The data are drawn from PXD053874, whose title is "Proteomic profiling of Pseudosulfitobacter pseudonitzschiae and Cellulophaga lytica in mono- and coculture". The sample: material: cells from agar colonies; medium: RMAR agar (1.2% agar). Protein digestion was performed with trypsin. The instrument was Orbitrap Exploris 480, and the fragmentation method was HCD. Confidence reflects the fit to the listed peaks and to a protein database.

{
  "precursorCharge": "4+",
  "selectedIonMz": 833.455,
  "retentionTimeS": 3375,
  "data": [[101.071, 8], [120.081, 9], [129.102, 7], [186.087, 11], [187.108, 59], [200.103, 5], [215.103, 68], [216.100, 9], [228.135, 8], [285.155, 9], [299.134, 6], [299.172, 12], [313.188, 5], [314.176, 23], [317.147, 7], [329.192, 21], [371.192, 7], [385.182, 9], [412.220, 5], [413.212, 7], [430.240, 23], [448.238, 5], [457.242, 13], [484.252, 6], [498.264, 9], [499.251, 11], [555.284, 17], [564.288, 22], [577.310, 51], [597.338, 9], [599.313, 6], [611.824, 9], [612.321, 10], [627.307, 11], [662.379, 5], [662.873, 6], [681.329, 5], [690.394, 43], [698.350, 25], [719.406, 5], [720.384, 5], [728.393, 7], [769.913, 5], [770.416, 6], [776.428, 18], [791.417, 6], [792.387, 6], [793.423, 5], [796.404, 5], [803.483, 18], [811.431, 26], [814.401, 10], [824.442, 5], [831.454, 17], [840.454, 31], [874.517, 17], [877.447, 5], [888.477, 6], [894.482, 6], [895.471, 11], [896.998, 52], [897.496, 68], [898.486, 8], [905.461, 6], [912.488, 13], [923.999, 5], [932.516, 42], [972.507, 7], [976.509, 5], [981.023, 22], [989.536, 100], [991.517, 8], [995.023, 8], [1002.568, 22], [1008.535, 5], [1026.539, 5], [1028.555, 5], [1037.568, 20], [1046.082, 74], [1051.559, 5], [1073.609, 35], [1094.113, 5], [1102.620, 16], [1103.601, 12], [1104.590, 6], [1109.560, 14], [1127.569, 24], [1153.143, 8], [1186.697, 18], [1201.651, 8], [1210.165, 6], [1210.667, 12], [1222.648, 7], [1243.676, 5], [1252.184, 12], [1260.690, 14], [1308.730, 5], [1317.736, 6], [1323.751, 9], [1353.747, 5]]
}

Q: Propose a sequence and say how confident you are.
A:
1. DVVGQQAITNTLLNAIQNNHLAQALLFTGPR - confident, 99%

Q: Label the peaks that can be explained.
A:
101.071 imm(Q)
120.081 imm(F)
186.087 internal-GQ
187.108 a2+
200.103 internal-QA
215.103 b2+
216.100 internal-TN
228.135 internal-LN
285.155 internal-VGQ
299.134 internal-TNT-H2O
299.172 internal-LNA
313.188 internal-QAI
314.176 b3+
317.147 internal-TNT
329.192 y3+
371.192 b4+
385.182 internal-GQQA
413.212 y4-NH3+
430.240 y4+
499.251 b5+
577.310 y5+
599.313 a6+
627.307 b6+
662.379 y12++
681.329 b7-NH3+
690.394 y6+
698.350 b7+
719.406 y13++
776.428 y14++
793.423 b8-H2O+
803.483 y7+
811.431 b8+
831.454 y15-H2O++
840.454 y15++
874.517 y8+
888.477 y16-NH3++
896.998 y16++
897.496 y16++ iso1
912.488 b9+
923.999 y17-NH3++
932.516 y17++
981.023 y18-NH3++
989.536 y18++
1002.568 y9+
1037.568 y19-NH3++
1046.082 y19++
1073.609 y10+
1094.113 y20-NH3++
1102.620 y20++
1109.560 b11-H2O+
1127.569 b11+
1153.143 y21++
1186.697 y11+
1201.651 y22-NH3++
1210.165 y22++
1210.667 y22++ iso1
1222.648 b12-H2O+
1252.184 y23-NH3++
1260.690 y23++
1308.730 y24-NH3++
1323.751 y12+
1353.747 b13+

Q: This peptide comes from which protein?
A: DNA polymerase III subunit gamma/tau (dnaX, F0RIP5, Cellulophaga lytica), residues 18 to 48.